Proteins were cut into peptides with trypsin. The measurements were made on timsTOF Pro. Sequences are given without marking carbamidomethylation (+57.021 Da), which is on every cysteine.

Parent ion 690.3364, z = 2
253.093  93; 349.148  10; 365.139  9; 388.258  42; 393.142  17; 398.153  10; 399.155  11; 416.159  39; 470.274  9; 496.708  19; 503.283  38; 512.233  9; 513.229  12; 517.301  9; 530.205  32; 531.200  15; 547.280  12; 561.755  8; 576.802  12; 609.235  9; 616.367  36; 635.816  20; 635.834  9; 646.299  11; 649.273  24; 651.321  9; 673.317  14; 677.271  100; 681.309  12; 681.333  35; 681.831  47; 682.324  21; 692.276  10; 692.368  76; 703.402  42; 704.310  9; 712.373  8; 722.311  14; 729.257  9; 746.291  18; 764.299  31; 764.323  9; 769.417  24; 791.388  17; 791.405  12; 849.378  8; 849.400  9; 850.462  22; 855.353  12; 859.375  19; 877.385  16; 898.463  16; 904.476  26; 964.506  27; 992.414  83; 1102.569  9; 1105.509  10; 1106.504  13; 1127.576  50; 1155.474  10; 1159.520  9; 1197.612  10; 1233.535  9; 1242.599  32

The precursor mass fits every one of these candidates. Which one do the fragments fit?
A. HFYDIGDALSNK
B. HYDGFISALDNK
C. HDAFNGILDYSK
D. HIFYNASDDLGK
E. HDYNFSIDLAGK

E - HDYNFSIDLAGK. Matched b and y ion counts: 2 for A, 4 for B, 5 for C, 3 for D and 18 for E.

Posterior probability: 99%
Peaks accounted for: [(253.093, "b2"), (349.148, "int. NFS"), (388.258, "y4"), (393.142, "int. DYN"), (398.153, "b3-H2O"), (416.159, "b3"), (496.708, "b8^2"), (503.283, "y5"), (530.205, "b4"), (616.367, "y6"), (649.273, "a5"), (677.271, "b5"), (681.333, "prec-H2O^2"), (681.831, "prec-NH3^2"), (703.402, "y7"), (746.291, "b6-H2O"), (764.299, "b6"), (850.462, "y8"), (859.375, "b7-H2O"), (877.385, "b7"), (964.506, "y9"), (992.414, "b8"), (1105.509, "b9"), (1106.504, "b9 13C"), (1127.576, "y10"), (1159.520, "b10-NH3"), (1233.535, "b11"), (1242.599, "y11")]